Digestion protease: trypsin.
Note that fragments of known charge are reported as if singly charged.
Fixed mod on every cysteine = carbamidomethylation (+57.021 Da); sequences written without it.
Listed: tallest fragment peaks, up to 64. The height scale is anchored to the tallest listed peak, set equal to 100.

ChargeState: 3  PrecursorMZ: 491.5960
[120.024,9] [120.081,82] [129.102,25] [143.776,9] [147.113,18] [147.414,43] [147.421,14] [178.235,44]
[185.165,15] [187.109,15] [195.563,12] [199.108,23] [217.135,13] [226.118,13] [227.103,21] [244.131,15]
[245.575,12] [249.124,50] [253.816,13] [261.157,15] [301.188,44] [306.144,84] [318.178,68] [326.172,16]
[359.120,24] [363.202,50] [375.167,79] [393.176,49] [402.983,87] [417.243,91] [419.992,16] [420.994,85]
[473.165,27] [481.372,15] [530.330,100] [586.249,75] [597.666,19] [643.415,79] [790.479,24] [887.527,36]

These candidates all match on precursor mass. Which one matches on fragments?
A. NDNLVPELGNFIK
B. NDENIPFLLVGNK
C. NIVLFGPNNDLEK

Choice B, NDENIPFLLVGNK. The counts of b and y ions that match are 2 for A, 11 for B and 1 for C.

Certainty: 99%
Interpreted peaks: 120.08: immonium F, 129.10: y(1)-H2O, 147.11: y(1), 244.13: y(2)-NH3, 261.16: y(2), 318.18: y(3), 359.12: b(3), 417.24: y(4), 473.17: b(4), 530.33: y(5), 586.25: b(5), 643.42: y(6), 790.48: y(7), 887.53: y(8)